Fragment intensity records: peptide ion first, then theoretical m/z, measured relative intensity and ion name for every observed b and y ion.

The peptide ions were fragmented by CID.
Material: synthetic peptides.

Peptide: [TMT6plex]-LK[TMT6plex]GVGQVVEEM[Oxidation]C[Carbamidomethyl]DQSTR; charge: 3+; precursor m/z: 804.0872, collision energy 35
428.8047	125 <b4++>
491.2572	500 <y4>
521.3447	500 <b6++>
521.7001	250 <y8++>
570.8789	1000 <b7++>
606.2842	125 <y5>
620.4131	500 <b8++>
685.2897	625 <y11++>
749.4557	625 <b10++>
777.8298	500 <y13++>
913.6235	125 <b5>
960.5022	750 <b13++>
1024.5315	125 <b14++>
1042.3928	250 <y8>
1171.4354	250 <y9>
1270.5038	250 <y10>

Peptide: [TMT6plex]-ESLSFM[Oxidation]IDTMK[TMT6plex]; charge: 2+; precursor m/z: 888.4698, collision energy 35
359.2128	140 <b1>
376.2757	260 <y1>
418.7411	30 <y5++>
446.2448	130 <b2>
492.2588	10 <y6++>
507.3162	140 <y2>
559.3289	200 <b3>
608.3639	1000 <y3>
609.3090	210 <y8++>
646.3609	200 <b4>
709.3671	10 <y10++>
723.3909	220 <y4>
793.4293	170 <b5>
836.4749	170 <y5>
940.4647	110 <b6>
983.5103	100 <y6>
1053.5488	80 <b7>
1130.5787	80 <y7>
1168.5757	460 <b8>
1217.6107	140 <y8>
1269.6234	50 <b9>
1330.6948	50 <y9>
1400.6639	80 <b10>
1417.7268	80 <y10>

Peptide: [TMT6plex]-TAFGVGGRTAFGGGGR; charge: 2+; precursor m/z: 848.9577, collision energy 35
331.2179	100 <b1>
346.1833	40 <y4>
402.2550	120 <b2>
403.2048	80 <y5>
488.2823	60 <b8++>
496.7547	20 <y11++>
549.3234	160 <b3>
550.2732	120 <y6>
574.7996	40 <y13++>
606.3448	160 <b4>
621.3104	160 <y7>
647.8589	80 <b11++>
676.3696	40 <b12++>
683.8524	120 <y15++>
704.8804	140 <b13++>
705.4133	180 <b5>
722.3580	200 <y8>
733.3911	80 <b14++>
762.4348	480 <b6>
819.4562	1000 <b7>
935.4806	60 <y10>
975.5573	300 <b8>
992.5021	120 <y11>
1076.6050	60 <b9>
1147.6421	60 <b10>
1148.5919	100 <y13>
1294.7106	60 <b11>
1295.6604	60 <y14>
1351.7321	20 <b12>
1366.6975	20 <y15>
1408.7534	20 <b13>
1465.7749	20 <b14>
1522.7964	280 <b15>

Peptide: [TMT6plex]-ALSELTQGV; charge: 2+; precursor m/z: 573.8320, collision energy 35
175.1077	45 <y2>
301.2073	45 <b1>
303.1663	348 <y3>
404.2140	348 <y4>
414.2914	439 <b2>
501.3234	76 <b3>
517.2980	136 <y5>
630.3660	258 <b4>
646.3406	30 <y6>
733.3727	45 <y7>
743.4501	1000 <b5>
844.4977	818 <b6>
846.4567	151 <y8>
972.5563	258 <b7>
1029.5778	76 <b8>